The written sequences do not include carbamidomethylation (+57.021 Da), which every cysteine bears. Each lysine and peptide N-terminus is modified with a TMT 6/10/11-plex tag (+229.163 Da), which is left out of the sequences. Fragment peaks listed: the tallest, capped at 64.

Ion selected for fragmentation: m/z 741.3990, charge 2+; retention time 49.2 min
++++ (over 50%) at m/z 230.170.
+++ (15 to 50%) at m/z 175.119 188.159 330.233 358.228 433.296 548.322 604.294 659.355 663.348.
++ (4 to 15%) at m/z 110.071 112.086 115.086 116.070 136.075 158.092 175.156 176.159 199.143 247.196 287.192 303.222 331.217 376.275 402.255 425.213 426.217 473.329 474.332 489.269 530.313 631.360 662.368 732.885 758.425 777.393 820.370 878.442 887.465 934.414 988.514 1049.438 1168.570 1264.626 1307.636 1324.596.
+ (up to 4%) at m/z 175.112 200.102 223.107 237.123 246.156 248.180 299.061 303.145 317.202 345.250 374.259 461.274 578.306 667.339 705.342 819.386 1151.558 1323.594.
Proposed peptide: TAQEVETYRR
Match probability: 99%
Lower-ranked matches: none
Molecular formula: C60[13C]4H105N18[15N]O21
Error: -0.2 ppm
Share of listed intensity explained: 43%
Bonds covered: 8 of 9
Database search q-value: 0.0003
Species: Homo sapiens
Observed mass: 1480.783 Da
Fragment matches:
imm. R-NH3: 112.086
imm. Y: 136.075
y1-NH3: 158.092
y1: 175.119
whole tag: 230.170
a1: 303.222
b1: 331.217
a2: 374.259
b2: 402.255
b3: 530.313
y4-NH3: 578.306
a4: 631.360
b4: 659.355
p-NH3 2+: 732.885
b5: 758.425
b6: 887.465
b7: 988.514

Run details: Sampled organism(s): Homo sapiens. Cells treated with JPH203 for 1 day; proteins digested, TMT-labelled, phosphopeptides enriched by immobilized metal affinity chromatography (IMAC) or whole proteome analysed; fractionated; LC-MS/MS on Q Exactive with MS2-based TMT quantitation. Sample conditions: strain: KKU-213; material: biliary tract cancer cells; extract: whole proteome. The peptides result from digestion with trypsin. Recorded on Q Exactive.